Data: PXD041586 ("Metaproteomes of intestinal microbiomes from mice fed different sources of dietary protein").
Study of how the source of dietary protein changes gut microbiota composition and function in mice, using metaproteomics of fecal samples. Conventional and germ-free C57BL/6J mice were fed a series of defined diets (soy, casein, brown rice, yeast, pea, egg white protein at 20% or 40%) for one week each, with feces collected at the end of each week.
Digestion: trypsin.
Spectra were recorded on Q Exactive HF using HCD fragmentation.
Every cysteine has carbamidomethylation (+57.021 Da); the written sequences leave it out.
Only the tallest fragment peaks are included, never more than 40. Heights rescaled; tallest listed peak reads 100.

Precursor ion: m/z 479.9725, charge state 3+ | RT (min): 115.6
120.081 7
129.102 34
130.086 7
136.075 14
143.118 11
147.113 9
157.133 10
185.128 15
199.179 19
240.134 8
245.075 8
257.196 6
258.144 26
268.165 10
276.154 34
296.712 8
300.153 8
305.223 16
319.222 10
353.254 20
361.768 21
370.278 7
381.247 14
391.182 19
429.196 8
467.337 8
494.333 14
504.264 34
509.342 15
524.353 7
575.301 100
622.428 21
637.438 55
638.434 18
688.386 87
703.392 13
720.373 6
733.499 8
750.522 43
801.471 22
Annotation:
y1 +K 147.113
y2 +E 276.154
y3 +D 391.182
y4 +L 504.264
y5 +A 575.301
y6 +I 688.386
y7 +L 801.471
b2 +KK 257.196
b2(2+) 129.102
b4 +PL 467.337
b5 +G 524.353
b6 +L 637.438
b6(2+) 319.222
b7 +L 750.522
y1-NH3 130.086
y2-H2O 258.144
b7-NH3 733.499
internal IA-CO 157.133
internal IA 185.128
internal DE 245.075
internal PLG 268.165
internal ALD 300.153
internal PLGL 381.247
internal ALDE 429.196
internal PLGLL 494.333
Hits:
1) KKPLGLLIALDEK [confident, 99%]
Modified residues: none
Calculated monoisotopic mass: 1436.8967 Da
Intensity explained: 75%
Backbone bonds with an ion: 10 of 12
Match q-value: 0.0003
Residues whose order the peaks leave open: P3-L4